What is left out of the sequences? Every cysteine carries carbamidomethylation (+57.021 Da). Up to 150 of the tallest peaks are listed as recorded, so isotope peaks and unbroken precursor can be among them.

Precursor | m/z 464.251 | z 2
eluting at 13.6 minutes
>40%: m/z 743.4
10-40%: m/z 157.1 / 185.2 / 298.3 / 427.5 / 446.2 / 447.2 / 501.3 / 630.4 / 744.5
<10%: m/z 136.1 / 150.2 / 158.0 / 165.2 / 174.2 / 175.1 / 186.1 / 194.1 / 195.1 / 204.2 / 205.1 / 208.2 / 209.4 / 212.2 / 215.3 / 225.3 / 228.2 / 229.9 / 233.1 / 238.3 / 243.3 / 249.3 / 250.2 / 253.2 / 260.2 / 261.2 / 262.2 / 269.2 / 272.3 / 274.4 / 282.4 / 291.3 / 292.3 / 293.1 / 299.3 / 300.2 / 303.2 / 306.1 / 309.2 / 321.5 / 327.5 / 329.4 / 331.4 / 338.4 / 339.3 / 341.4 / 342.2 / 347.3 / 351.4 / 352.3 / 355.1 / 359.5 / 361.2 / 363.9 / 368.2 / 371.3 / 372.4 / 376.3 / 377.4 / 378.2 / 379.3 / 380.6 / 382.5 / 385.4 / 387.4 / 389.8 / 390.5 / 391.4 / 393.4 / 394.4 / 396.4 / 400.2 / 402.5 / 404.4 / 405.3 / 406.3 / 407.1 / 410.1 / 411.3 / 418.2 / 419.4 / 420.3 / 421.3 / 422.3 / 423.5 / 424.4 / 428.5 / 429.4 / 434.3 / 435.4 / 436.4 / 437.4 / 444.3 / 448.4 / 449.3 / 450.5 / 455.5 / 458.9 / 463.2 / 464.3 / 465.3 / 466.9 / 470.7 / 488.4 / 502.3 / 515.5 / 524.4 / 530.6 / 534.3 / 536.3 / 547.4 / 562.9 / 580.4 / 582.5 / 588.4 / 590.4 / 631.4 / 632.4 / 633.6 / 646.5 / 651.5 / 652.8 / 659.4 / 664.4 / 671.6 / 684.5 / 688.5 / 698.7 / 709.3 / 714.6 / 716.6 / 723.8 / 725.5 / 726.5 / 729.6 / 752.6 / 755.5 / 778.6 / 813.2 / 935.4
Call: AILEYYR 0.98
Modifications: none; Molecular formula: C44H66N10O12; Bond coverage: 4 of 6; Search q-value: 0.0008; Source protein: BTB domain-containing protein (101741519, A0A8R1WLU7); Residues: 145-151; Protein's organism: Bombyx mori; Measured neutral mass: 926.487 Da
Fragment assignments: 157.1 (a2 or y1-H2O), 185.2 (b2), 298.3 (b3), 338.4 (y2), 427.5 (b4), 501.3 (y3), 502.3 (y3 iso1), 590.4 (b5), 630.4 (y4), 631.4 (y4 iso1), 743.4 (y5), 744.5 (y5 iso1)

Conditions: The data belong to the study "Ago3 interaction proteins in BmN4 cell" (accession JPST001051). The sample was sourced from Bombyx mori. The study looks for proteins that co-immunoprecipitate with the PIWI protein Ago3 in silkworm BmN4 cells, to find a Vasa-like helicase acting in piRNA ping-pong amplification. Lysates prepared with or without 1 mM EDTA were immunoprecipitated with anti-Ago3 antibody and the bound proteins were identified by mass spectrometry. Recorded for this sample: strain: BmN4; material: cell lysate; extract: anti-Ago3 immunoprecipitate. Peptides were produced with trypsin as the protease. Peptides were fragmented with CID and the spectra were recorded on LTQ Orbitrap Velos. Fragment tolerance: 0.5 m/z.